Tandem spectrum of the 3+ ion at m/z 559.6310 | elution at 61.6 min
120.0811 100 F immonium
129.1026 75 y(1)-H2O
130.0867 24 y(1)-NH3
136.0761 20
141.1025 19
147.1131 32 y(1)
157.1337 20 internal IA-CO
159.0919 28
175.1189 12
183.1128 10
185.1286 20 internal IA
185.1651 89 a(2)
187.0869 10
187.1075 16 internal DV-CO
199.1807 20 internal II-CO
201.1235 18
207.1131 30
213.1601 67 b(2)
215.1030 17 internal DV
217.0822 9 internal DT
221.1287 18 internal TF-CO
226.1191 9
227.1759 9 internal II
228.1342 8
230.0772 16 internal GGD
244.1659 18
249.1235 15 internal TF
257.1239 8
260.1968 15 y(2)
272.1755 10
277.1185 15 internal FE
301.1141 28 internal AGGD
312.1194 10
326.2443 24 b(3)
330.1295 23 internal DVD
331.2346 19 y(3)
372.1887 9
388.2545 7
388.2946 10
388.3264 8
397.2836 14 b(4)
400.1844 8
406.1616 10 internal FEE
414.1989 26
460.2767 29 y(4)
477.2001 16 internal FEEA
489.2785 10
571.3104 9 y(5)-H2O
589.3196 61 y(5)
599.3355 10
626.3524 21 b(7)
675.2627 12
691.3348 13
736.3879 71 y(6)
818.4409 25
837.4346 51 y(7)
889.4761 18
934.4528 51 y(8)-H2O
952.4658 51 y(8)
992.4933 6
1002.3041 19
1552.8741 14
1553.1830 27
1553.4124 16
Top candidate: VIIAGGDVDTFEEAIK [0.99]
Modifications: none
Chemical formula: C75H121N17O26
Theoretical neutral mass: 1675.8669 Da
Explained intensity: 70%
Bonds covered: 12 of 15

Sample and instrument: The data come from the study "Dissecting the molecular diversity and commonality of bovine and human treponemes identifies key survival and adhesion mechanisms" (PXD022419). The sample: organism: Treponema phagedenis; material: cell pellet. Enzyme used for proteolysis: trypsin. The experiment used Q Exactive as its mass spectrometer.